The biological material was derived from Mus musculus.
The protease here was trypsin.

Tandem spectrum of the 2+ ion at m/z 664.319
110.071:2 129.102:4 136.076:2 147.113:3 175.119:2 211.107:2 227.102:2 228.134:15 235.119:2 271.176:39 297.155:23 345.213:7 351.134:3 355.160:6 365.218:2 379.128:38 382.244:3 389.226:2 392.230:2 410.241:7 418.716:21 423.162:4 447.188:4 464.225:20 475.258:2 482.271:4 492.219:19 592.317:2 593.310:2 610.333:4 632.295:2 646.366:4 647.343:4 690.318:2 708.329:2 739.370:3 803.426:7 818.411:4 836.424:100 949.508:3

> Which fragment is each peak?
147.113 [y(1)+ +K]; 345.213 [y(3)+ +PT]; 482.271 [y(4)+ +H]; 610.333 [y(5)+ +Q]; 739.370 [y(6)+ +E]; 836.424 [y(7)+ +P]; 418.716 [y(7)++]; 949.508 [y(8)+ +I]; 475.258 [y(8)++]; 228.134 [b(2)+ +IN]; 379.128 [b(3)+ +C[Trioxidation]]; 129.102 [y(1)-H2O+]; 592.317 [y(5)-H2O+]; 297.155 [y(5)-NH3++]; 818.411 [y(7)-H2O+]; 211.107 [b(2)-NH3+]; 351.134 [a(3)+]; 227.102 [internal-PE]; 235.119 [internal-HP]; 355.160 [internal-PEQ]; 464.225 [internal-QHPT]; 492.219 [internal-PEQH]; 690.318 [internal-PEQHPT]; 110.071 [imm H]

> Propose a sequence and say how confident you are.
{"INC[Trioxidation]IPEQHPTK": 0.90}

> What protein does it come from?
Sucrase-isomaltase, intestinal (Sis, F8VQM5), residues 65 to 75.